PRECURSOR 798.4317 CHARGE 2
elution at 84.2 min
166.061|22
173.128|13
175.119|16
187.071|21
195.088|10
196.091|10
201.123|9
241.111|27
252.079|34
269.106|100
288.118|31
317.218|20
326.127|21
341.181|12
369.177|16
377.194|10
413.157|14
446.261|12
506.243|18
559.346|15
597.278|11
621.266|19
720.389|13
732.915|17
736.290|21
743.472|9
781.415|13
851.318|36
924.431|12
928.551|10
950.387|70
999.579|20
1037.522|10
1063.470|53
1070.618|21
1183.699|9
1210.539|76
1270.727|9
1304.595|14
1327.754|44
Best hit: MHGSLAANAALLEGIK 0.99
Formula: C69H118N20O21S
Bonds covered: 12 of 15
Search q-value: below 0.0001
Source protein: Triosephosphate isomerase (cbbJ2, Q1LPW5)
Residues: 12-27
Neutral mass: 1594.849 Da
Assignments: 173.128 int SL-CO | 195.088 int HG | 201.123 int SL | 241.111 a2+ | 269.106 b2+ | 317.218 y3+ | 326.127 b3+ | 413.157 b4+ | 446.261 y4+ | 559.346 y5+ | 597.278 b6+ | 732.915 y15++ | 743.472 y7+ | 924.431 b10+ | 928.551 y9+ | 999.579 y10+ | 1037.522 b11+ | 1070.618 y11+ | 1183.699 y12+ | 1270.727 y13+ | 1327.754 y14+
Probable second peptide in the scan: GETVFIVDDDEAMR (2+, m/z 798.86): 175.119 y1+ | 187.071 b2+ | 288.118 b3+ | 377.194 y3+ | 621.266 y5+ | 736.290 y6+ | 851.318 y7+ | 950.387 y8+ | 1063.470 y9+ | 1210.539 y10+

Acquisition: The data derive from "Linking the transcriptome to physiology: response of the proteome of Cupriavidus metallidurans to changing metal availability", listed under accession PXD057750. The sample was prepared from Cupriavidus metallidurans CH34. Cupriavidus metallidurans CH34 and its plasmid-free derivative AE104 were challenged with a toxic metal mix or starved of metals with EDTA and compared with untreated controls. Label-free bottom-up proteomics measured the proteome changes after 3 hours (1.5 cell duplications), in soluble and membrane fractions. Recorded for this sample: medium: Tris-buffered mineral salt medium with sodium gluconate. The sample was digested using trypsin. Spectra were recorded on Orbitrap Exploris 480 using HCD fragmentation.